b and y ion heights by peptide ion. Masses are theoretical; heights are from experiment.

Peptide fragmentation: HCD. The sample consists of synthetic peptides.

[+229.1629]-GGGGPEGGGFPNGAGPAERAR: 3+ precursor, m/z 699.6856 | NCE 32
201.632/100 [y3(2+)]
246.156/20 [y2]
350.198/20 [y6(2+)]
378.709/50 [y7(2+)]
401.235/20 [b3]
414.228/20 [y8(2+)]
442.738/60 [y9(2+)]
458.256/40 [b4]
548.286/210 [y11(2+)]
621.821/20 [y12(2+)]
650.331/30 [y13(2+)]
684.351/170 [b6]
699.390/1000 [y6]
707.353/230 [y15(2+)]
741.373/30 [b7]
756.411/40 [y7]
798.394/40 [b8]
855.416/220 [b9]
905.933/30 [y20(2+)]
926.450/30 [b19(2+)]
961.969/80 [b20(2+)]
1002.484/160 [b10]
1095.565/40 [y11]

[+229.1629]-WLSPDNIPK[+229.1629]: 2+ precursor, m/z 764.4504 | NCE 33
376.276/50 [y1]
416.250/370 [b1]
473.328/1000 [y2]
529.334/270 [b2]
586.413/40 [y3]
616.366/260 [b3]
700.456/140 [y4]
815.482/10 [y5]
828.445/120 [b5]
912.535/120 [y6]
942.488/80 [b6]
999.567/70 [y7]
1055.572/90 [b7]
1112.651/40 [y8]

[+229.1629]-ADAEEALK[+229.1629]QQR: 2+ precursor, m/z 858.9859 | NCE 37
175.119/820 [y1]
301.207/350 [b1]
303.178/100 [y2]
416.234/1000 [b2]
431.236/120 [y3]
551.333/110 [y7(2+)]
616.314/250 [b4]
643.871/140 [b8(2+)]
651.372/790 [y9(2+)]
708.886/180 [y10(2+)]
745.357/330 [b5]
771.930/310 [b10(2+)]
816.394/170 [b6]
901.578/130 [y5]
929.478/110 [b7]
972.615/380 [y6]
1101.658/330 [y7]
1301.737/760 [y9]
1416.764/260 [y10]

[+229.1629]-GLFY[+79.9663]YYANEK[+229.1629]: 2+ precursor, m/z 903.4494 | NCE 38
287.192/920 [b1]
376.276/970 [y1]
400.276/1000 [b2]
505.318/370 [y2]
547.344/720 [b3]
619.361/490 [y3]
690.398/440 [y4]
790.374/450 [b4]
853.462/270 [y5]
953.437/290 [b5]
1016.525/230 [y6]
1116.500/200 [b6]
1187.538/90 [b7]
1259.555/50 [y7]
1301.581/60 [b8]
1406.623/50 [y8]
1430.623/60 [b9]

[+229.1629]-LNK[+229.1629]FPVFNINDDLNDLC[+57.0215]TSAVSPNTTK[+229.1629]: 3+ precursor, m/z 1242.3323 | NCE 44
343.254/360 [b1]
376.276/910 [y1]
407.781/300 [b3(2+)]
457.297/350 [b2]
477.323/540 [y2]
481.315/910 [b4(2+)]
529.842/130 [b5(2+)]
578.371/390 [y3]
579.376/710 [b6(2+)]
652.910/280 [b7(2+)]
692.414/180 [y4]
709.932/590 [b8(2+)]
766.474/80 [b9(2+)]
789.467/1000 [y5]
814.555/690 [b3]
823.495/50 [b10(2+)]
876.499/600 [y6]
881.009/70 [b11(2+)]
938.522/140 [b12(2+)]
961.624/590 [b4]
975.567/130 [y7]
1046.604/80 [y8]
1058.676/110 [b5]
1133.636/80 [y9]
1157.745/150 [b6]
1234.684/70 [y10]
1304.813/70 [b7]
1418.856/130 [b8]

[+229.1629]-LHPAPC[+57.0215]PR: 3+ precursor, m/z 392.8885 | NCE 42
175.119/300 [y1]
240.660/90 [b2(2+)]
265.131/80 [y4(2+)]
272.172/300 [y2]
289.187/20 [b3(2+)]
324.705/20 [b4(2+)]
343.254/1000 [b1]
432.202/160 [y3]
480.313/740 [b2]
529.255/650 [y4]
600.292/170 [y5]
697.345/50 [y6]